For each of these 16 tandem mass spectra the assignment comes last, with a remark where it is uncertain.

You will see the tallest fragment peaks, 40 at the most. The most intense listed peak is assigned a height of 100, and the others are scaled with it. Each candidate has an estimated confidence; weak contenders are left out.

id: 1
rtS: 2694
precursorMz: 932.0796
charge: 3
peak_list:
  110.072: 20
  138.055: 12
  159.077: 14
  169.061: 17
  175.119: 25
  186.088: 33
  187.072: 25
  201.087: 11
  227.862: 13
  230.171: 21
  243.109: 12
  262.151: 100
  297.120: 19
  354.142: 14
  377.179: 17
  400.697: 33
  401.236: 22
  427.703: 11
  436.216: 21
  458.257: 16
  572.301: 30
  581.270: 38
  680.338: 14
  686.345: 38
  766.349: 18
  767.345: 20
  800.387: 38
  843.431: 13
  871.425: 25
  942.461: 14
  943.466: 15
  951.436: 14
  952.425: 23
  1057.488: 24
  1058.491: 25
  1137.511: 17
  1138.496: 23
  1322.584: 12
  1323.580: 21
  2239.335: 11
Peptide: [+229.1629]-GGGGNNNAADAESQGQGQ[+0.9840]GQGQGFDSR
Confidence: 50%
Not ruled out: [+229.1629]-GGGGNNNAADAESQGQGQGQ[+0.9840]GQGFDSR - 30%; [+229.1629]-GGGGNNNAADAESQGQGQGQGQ[+0.9840]GFDSR - 10%
The site of the modification is ambiguous.
Matched peaks (best match):
| m/z | ion |
|---|---|
| 159.08 | internal AD-CO |
| 175.12 | y1 |
| 186.09 | internal NA |
| 187.07 | internal AD |
| 201.09 | internal AE |
| 230.17 | whole tag |
| 243.11 | internal GQG |
| 262.15 | y2 |
| 377.18 | y3 |
| 401.24 | b3 |
| 458.26 | b4 |
| 572.30 | b5 |
| 581.27 | y5 |
| 686.35 | b6 |
| 766.35 | y7 |
| 800.39 | b7 |
| 843.43 | a8 |
| 871.43 | b8 |
| 942.46 | b9 |
| 943.47 | b9 isotope |
| 951.44 | y9 |
| 1057.49 | b10 |
| 1058.49 | b10 isotope |
| 1322.58 | y13 |

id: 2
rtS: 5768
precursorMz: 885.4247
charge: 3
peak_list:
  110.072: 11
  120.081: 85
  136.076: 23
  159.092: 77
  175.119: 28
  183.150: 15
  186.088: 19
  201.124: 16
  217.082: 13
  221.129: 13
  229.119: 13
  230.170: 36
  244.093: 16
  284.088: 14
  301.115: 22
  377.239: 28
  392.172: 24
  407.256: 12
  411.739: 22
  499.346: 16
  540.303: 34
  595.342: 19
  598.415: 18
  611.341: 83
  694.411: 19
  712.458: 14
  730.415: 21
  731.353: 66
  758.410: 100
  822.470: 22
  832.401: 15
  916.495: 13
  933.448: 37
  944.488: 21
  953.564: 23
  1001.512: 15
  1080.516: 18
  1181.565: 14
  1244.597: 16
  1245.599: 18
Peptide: [+229.1629]-FYAFWGQDLDTFTTPLEC[+57.0215]GR via the M+1 peak
Confidence: 99%
Matched peaks:
| m/z | ion |
|---|---|
| 120.08 | immonium F |
| 136.08 | immonium Y |
| 159.09 | immonium W |
| 175.12 | y1 |
| 186.09 | internal GQ |
| 201.12 | internal DL-CO |
| 217.08 | internal DT |
| 229.12 | internal DL |
| 230.17 | whole tag |
| 244.09 | internal QD |
| 301.12 | internal GQD |
| 377.24 | b1 |
| 392.17 | y3 |
| 540.30 | b2 |
| 611.34 | b3 |
| 730.42 | a4 |
| 731.35 | y6 |
| 758.41 | b4 |
| 832.40 | y7 |
| 916.50 | a5 |
| 933.45 | y8 |
| 944.49 | b5 |
| 1001.51 | b6 |
| 1080.52 | y9 |
| 1181.57 | y10 |
| 1244.60 | b8 |
| 1245.60 | b8 isotope |

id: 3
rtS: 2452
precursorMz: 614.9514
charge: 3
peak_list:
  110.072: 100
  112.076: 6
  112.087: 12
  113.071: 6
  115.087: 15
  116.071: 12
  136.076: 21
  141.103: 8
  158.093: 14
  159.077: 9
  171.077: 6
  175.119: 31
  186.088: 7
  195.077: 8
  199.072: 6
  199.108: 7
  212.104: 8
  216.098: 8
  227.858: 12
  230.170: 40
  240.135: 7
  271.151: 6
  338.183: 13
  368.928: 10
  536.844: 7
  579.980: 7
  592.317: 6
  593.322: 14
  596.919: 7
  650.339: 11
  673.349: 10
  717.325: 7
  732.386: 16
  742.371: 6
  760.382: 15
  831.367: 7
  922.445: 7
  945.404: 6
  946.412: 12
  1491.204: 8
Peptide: [+229.1629]-GGAGSGGSHNNYSEYR via the M+1 peak
Confidence: 90%
Matched peaks:
| m/z | ion |
|---|---|
| 110.07 | immonium H |
| 112.09 | immonium R-NH3 |
| 136.08 | immonium Y |
| 158.09 | y1-NH3 |
| 175.12 | y1 |
| 186.09 | internal GAG |
| 216.10 | internal AGS |
| 230.17 | whole tag |
| 338.18 | y2 |
| 673.35 | b7 |
| 717.33 | y5 |
| 732.39 | a8 |
| 742.37 | b8-H2O |
| 760.38 | b8 |
| 831.37 | y6 |
| 945.40 | y7 |
| 946.41 | y7 isotope |

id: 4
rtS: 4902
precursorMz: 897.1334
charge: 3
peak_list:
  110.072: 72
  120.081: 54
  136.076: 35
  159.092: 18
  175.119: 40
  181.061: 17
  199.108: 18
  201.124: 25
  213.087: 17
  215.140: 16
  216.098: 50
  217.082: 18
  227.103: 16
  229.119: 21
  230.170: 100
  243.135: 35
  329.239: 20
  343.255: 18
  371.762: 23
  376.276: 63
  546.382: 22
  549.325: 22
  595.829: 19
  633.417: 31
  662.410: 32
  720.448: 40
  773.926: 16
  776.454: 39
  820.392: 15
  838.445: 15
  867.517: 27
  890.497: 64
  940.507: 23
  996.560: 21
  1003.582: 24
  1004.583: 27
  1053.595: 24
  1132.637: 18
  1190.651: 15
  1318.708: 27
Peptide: [+229.1629]-VYGLNNIQ[+0.9840]ADEM[+15.9949]VEFSSGLK[+229.1629]
Confidence: 95%
Matched peaks:
| m/z | ion |
|---|---|
| 120.08 | immonium F |
| 136.08 | immonium Y |
| 201.12 | internal VE-CO |
| 215.14 | internal IQ[+0.9840]-CO |
| 229.12 | internal VE |
| 230.17 | whole tag |
| 243.14 | internal IQ[+0.9840] |
| 329.24 | b1 |
| 376.28 | y1 |
| 546.38 | y3 |
| 549.33 | b3 |
| 633.42 | y4 |
| 662.41 | b4 |
| 720.45 | y5 |
| 776.45 | b5 |
| 867.52 | y6 |
| 890.50 | b6 |
| 996.56 | y7 |
| 1003.58 | b7 |
| 1004.58 | b7 isotope |

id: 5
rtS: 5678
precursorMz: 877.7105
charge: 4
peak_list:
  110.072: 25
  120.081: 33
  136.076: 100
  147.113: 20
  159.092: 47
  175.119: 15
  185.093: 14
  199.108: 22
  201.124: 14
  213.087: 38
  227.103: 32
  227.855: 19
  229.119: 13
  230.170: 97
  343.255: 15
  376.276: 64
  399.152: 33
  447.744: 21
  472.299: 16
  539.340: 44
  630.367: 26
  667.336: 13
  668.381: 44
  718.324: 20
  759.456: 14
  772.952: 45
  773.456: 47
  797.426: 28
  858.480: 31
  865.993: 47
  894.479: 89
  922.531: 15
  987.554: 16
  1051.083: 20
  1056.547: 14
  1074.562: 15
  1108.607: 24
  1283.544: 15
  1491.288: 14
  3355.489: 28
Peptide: [+229.1629]-LESAIDESIK[+229.1629]WLEQNPDADPEEYK[+229.1629] via the M+1 peak
Confidence: 98%
Matched peaks:
| m/z | ion |
|---|---|
| 136.08 | immonium Y |
| 159.09 | immonium W |
| 185.09 | internal PD-CO |
| 199.11 | internal PE-CO |
| 201.12 | internal SI |
| 213.09 | internal PD |
| 227.10 | internal PE |
| 229.12 | internal ID |
| 230.17 | whole tag |
| 343.26 | b1 |
| 376.28 | y1 |
| 399.15 | internal PDAD |
| 447.74 | y5^2 |
| 472.30 | b2 |
| 539.34 | y2 |
| 630.37 | b4 |
| 668.38 | y3 |
| 772.95 | b10^2 |
| 773.46 | b10^2 isotope |
| 797.43 | y4 |
| 858.48 | b6 |
| 865.99 | b11^2 |
| 894.48 | y5 |
| 922.53 | b12^2 |
| 1051.08 | b14^2 |
| 1056.55 | b8-H2O |
| 1074.56 | b8 |

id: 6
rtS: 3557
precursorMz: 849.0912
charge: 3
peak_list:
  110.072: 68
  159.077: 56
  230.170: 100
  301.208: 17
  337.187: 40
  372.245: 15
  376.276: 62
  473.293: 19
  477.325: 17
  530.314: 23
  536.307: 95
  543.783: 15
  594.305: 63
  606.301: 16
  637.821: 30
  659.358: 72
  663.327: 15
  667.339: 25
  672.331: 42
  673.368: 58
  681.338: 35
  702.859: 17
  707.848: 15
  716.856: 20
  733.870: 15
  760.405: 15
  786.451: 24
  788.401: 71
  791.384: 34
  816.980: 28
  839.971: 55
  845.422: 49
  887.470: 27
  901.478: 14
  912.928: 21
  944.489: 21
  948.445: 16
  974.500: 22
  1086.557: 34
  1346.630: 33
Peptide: [+229.1629]-AATGEEVSAE[+57.0215]DLGGADLHC[+57.0215]K[+229.1629]
Confidence: 65%
Matched peaks:
| m/z | ion |
|---|---|
| 110.07 | immonium H |
| 159.08 | internal TG |
| 230.17 | whole tag |
| 301.21 | b1 |
| 337.19 | y3^2 |
| 372.25 | b2 |
| 376.28 | y1 |
| 473.29 | b3 |
| 530.31 | b4 |
| 536.31 | y2 |
| 543.78 | y8^2 |
| 659.36 | b5 |
| 673.37 | y3 |
| 760.41 | a6 |
| 786.45 | y4 |
| 788.40 | b6 |
| 887.47 | b7 |
| 901.48 | y5 |
| 974.50 | b8 |
| 1086.56 | y8 |
| 1346.63 | b11 |

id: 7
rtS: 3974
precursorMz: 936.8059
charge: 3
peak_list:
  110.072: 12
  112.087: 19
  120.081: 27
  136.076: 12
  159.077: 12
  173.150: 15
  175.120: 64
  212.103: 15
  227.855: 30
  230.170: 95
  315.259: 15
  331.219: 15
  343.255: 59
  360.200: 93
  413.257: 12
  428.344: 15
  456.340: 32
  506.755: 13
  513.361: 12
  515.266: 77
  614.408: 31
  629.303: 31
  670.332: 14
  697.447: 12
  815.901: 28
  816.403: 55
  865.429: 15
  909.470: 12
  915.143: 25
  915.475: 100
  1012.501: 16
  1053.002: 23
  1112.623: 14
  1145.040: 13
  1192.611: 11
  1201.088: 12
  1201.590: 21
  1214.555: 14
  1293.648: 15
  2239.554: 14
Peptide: [+229.1629]-LLGTM[+15.9949]QATDQLSASDFPRPGDANR via the M+2 peak
Confidence: 90%
Matched peaks:
| m/z | ion |
|---|---|
| 112.09 | immonium R-NH3 |
| 120.08 | immonium F |
| 159.08 | internal GT |
| 175.12 | y1 |
| 230.17 | whole tag |
| 315.26 | a1 |
| 343.26 | b1 |
| 360.20 | y3 |
| 428.34 | a2 |
| 456.34 | b2 |
| 506.76 | y9-NH3^2 |
| 513.36 | b3 |
| 515.27 | y9^2 |
| 614.41 | b4 |
| 629.30 | y6 |
| 697.45 | b5-CH4SO |
| 815.90 | y15^2 |
| 816.40 | y15^2 isotope |
| 865.43 | y8-NH3 |
| 1012.50 | y9-NH3 |
| 1112.62 | b9-CH4SO |
| 1214.56 | y11-NH3 |

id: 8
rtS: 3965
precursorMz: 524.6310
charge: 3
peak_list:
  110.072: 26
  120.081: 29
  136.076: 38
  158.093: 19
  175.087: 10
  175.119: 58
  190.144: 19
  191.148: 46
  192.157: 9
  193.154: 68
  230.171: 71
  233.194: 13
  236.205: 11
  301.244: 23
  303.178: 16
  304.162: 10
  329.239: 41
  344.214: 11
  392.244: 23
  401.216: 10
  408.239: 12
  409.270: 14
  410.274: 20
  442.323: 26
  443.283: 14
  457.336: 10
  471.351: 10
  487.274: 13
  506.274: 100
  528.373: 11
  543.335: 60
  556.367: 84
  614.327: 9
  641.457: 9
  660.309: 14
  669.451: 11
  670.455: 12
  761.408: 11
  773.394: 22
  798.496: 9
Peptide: [+229.1629]-VLNIEINNEQR via the M+1 peak
Confidence: 99%
Matched peaks:
| m/z | ion |
|---|---|
| 158.09 | y1-NH3 |
| 175.12 | y1 |
| 230.17 | whole tag |
| 301.24 | a1 |
| 303.18 | y2 |
| 329.24 | b1 |
| 442.32 | b2 |
| 528.37 | a3 |
| 556.37 | b3 |
| 641.46 | a4 |
| 660.31 | y5 |
| 669.45 | b4 |
| 670.46 | b4 isotope |
| 773.39 | y6 |
| 798.50 | b5 |

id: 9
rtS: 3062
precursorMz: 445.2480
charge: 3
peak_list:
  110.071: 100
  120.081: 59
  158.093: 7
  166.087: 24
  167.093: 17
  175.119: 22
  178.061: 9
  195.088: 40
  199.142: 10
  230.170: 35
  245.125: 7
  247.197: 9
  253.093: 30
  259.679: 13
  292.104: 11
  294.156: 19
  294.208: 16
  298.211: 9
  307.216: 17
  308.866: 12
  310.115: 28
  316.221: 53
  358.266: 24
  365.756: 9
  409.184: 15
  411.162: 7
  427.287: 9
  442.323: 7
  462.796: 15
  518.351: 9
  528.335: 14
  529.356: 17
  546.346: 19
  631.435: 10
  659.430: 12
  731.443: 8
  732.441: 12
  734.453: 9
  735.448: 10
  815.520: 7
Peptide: [+229.1629]-VQAIRNC[+57.0215]SR via the M+1 peak
Confidence: 15%
Not ruled out: [+229.1629]-VQAIRN[+0.9840]C[+57.0215]SR - 15%
Either deamidation, or the instrument picked a heavier isotope.
Matched peaks (best match):
| m/z | ion |
|---|---|
| 158.09 | y1-NH3 |
| 175.12 | y1 |
| 230.17 | whole tag |
| 245.13 | y2-NH3 |
| 528.34 | b3 |

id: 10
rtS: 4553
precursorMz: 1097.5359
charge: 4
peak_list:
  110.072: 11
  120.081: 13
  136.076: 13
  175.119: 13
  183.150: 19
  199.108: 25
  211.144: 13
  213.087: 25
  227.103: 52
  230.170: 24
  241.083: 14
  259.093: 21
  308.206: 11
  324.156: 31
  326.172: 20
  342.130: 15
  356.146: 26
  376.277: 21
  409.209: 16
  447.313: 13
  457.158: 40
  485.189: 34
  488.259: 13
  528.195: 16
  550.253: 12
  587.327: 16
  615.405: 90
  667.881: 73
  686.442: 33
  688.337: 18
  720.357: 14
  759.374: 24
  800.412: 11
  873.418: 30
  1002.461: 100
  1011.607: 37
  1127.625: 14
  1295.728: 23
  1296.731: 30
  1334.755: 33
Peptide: [+229.1629]-AEEEANEPDEDAAAIEEELPEEEPLAPPEPEVAPAAK[+229.1629] via the M+3 peak
Confidence: 90%
Matched peaks:
| m/z | ion |
|---|---|
| 183.15 | internal LP-CO |
| 199.11 | internal EP-CO |
| 211.14 | internal LP |
| 213.09 | internal PD |
| 227.10 | internal EP |
| 230.17 | whole tag |
| 241.08 | internal EE-H2O |
| 259.09 | internal EE |
| 308.21 | y4^2 |
| 324.16 | internal PPE |
| 326.17 | internal PEV |
| 342.13 | internal EPD |
| 356.15 | internal PEE |
| 376.28 | y1 |
| 447.31 | y2 |
| 457.16 | internal PDED |
| 485.19 | internal PEEE |
| 528.20 | internal PDEDA |
| 550.25 | internal PPEPE |
| 615.41 | y4 |
| 667.88 | y11^2 |
| 686.44 | y5 |
| 688.34 | b4 |
| 759.37 | b5 |
| 873.42 | b6 |
| 1002.46 | b7 |
| 1011.61 | y8 |
| 1334.76 | y11 |

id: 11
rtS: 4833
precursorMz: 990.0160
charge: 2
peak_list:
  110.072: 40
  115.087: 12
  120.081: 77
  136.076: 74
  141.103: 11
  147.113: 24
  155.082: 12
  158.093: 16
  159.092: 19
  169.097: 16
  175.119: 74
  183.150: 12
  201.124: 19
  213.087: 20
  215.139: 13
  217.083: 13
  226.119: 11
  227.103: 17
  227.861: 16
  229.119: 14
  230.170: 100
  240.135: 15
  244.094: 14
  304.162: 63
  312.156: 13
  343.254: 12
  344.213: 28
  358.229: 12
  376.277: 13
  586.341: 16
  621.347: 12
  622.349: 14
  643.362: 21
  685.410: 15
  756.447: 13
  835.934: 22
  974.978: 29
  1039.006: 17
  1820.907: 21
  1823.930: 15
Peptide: [+229.1629]-NLGEILSSC[+57.0215]ELIDER via the M+2 peak
Confidence: 85%
Matched peaks:
| m/z | ion |
|---|---|
| 158.09 | y1-NH3 |
| 175.12 | y1 |
| 230.17 | whole tag |
| 304.16 | y2 |
| 344.21 | b1 |
| 643.36 | b4 |
| 756.45 | b5 |

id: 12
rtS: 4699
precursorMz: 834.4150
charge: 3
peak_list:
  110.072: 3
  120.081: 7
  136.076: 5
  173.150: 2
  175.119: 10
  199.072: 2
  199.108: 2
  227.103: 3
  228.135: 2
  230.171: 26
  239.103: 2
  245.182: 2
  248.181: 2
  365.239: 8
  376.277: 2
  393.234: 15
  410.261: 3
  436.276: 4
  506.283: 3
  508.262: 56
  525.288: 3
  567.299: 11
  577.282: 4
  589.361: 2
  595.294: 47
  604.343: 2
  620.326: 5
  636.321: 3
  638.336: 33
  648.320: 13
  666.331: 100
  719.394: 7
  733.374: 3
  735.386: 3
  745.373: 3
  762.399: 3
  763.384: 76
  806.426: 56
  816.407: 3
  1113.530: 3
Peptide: [+229.1629]-FEITDYDLDNEFNINRPR via the M+1 peak
Confidence: 55%
Matched peaks:
| m/z | ion |
|---|---|
| 120.08 | immonium F |
| 136.08 | immonium Y |
| 175.12 | y1 |
| 230.17 | whole tag |
| 410.26 | y3-H2O |
| 506.28 | b2 |
| 525.29 | y4-NH3 |
| 1113.53 | b7 |

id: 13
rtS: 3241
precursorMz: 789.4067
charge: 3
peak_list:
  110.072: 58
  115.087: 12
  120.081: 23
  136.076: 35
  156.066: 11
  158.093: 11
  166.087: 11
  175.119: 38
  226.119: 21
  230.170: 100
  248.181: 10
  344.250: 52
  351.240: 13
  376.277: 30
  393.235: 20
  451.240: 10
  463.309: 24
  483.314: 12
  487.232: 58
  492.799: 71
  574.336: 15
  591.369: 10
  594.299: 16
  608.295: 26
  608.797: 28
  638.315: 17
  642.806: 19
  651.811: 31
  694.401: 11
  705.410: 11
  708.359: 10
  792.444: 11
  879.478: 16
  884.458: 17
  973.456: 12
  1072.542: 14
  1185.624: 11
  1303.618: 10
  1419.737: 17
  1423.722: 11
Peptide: [+229.1629]-NRDNEDLESIASSNQSK[+229.1629] via the M+1 peak
Confidence: 99%
Matched peaks:
| m/z | ion |
|---|---|
| 230.17 | whole tag |
| 376.28 | y1 |
| 463.31 | y2 |
| 487.23 | b6^2 |
| 574.34 | y3-NH3 |
| 591.37 | y3 |
| 608.30 | b8^2 |
| 608.80 | b8^2 isotope |
| 642.81 | b9-H2O^2 |
| 651.81 | b9^2 |
| 705.41 | y4 |
| 708.36 | b10^2 |
| 792.44 | y5 |
| 879.48 | y6 |
| 973.46 | b6 |

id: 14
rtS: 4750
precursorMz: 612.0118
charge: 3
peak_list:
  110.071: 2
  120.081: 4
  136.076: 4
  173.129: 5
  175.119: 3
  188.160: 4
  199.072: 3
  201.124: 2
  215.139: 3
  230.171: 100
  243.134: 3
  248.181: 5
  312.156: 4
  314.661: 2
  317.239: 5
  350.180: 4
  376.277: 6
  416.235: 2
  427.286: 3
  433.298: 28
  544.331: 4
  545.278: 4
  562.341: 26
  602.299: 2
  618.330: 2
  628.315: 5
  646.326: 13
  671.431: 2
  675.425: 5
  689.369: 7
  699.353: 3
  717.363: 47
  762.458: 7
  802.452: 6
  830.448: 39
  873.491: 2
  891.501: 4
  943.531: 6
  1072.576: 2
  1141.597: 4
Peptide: [+229.1629]-GEETALIESLEGK[+229.1629]
Confidence: 99%
Matched peaks:
| m/z | ion |
|---|---|
| 173.13 | internal SL-CO |
| 201.12 | internal SL |
| 215.14 | internal IE-CO |
| 230.17 | whole tag |
| 243.13 | internal IE |
| 376.28 | y1 |
| 416.24 | b2 |
| 433.30 | y2 |
| 544.33 | y3-H2O |
| 545.28 | b3 |
| 562.34 | y3 |
| 618.33 | a4 |
| 628.32 | b4-H2O |
| 646.33 | b4 |
| 675.43 | y4 |
| 689.37 | a5 |
| 699.35 | b5-H2O |
| 717.36 | b5 |
| 762.46 | y5 |
| 802.45 | a6 |
| 830.45 | b6 |
| 873.49 | y6-H2O |
| 891.50 | y6 |
| 943.53 | b7 |
| 1072.58 | b8 |
| 1141.60 | b9-H2O |

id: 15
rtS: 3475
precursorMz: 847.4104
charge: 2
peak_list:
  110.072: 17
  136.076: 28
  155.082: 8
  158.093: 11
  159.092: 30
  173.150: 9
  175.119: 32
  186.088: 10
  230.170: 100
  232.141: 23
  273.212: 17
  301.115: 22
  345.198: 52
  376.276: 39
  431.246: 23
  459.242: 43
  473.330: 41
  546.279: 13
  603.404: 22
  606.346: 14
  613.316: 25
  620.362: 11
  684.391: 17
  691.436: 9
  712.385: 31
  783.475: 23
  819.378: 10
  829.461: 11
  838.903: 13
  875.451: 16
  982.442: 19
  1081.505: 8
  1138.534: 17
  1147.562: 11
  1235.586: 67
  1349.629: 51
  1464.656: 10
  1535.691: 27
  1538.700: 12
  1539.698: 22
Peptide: [+229.1629]-DNPGVYSGQWQ[+0.9840]GR
Confidence: 70%
Not ruled out: [+229.1629]-DNPGVYSGQ[+0.9840]WQGR - 30%
The site of the modification is ambiguous.
Matched peaks (best match):
| m/z | ion |
|---|---|
| 136.08 | immonium Y |
| 155.08 | internal PG |
| 158.09 | y1-NH3 |
| 159.09 | immonium W |
| 175.12 | y1 |
| 186.09 | internal GQ |
| 230.17 | whole tag |
| 232.14 | y2 |
| 345.20 | b1 |
| 431.25 | a2 |
| 459.24 | b2 |
| 613.32 | b4 |
| 684.39 | a5 |
| 712.39 | b5 |
| 819.38 | y7 |
| 838.90 | precursor-NH3^2 |
| 875.45 | b6 |
| 982.44 | y8 |
| 1081.51 | y9 |
| 1138.53 | y10 |
| 1147.56 | b9 |
| 1235.59 | y11 |
| 1349.63 | y12 |

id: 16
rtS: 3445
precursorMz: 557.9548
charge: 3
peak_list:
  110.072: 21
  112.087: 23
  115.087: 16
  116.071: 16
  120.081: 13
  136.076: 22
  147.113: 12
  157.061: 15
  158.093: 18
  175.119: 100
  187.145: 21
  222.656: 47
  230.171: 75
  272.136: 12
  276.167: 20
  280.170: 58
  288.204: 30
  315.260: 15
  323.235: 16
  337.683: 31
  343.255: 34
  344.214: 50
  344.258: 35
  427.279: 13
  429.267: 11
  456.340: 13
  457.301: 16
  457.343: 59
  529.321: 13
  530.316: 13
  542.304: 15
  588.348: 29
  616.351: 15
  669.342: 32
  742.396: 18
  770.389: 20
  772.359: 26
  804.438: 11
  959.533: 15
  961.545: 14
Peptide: [+229.1629]-NLD[-18.0106]DTIDDDRLR
Confidence: 45%
Not ruled out: [+229.1629]-NLDD[-18.0106]TIDDDRLR - 45%
The site of the modification is ambiguous.
Matched peaks (best match):
| m/z | ion |
|---|---|
| 112.09 | immonium R-NH3 |
| 158.09 | y1-NH3 |
| 175.12 | y1 |
| 222.66 | y3^2 |
| 230.17 | whole tag |
| 272.14 | internal DR |
| 280.17 | y4^2 |
| 288.20 | y2 |
| 337.68 | y5^2 |
| 344.21 | b1 |
| 427.28 | y3-NH3 |
| 457.30 | b2 |
| 542.30 | y4-NH3 |
| 669.34 | b4 |
| 742.40 | a5 |
| 770.39 | b5 |
| 772.36 | y6-NH3 |

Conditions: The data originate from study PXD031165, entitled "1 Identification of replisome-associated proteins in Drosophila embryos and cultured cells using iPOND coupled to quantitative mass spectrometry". Species sampled: Drosophila melanogaster. Experimental condition: extract: iPOND streptavidin pull-down of EdU-labelled nascent chromatin; multiplexed conditions: EdU pulse and thymidine chase replicates. Digestion enzyme: trypsin. Fragmented by HCD.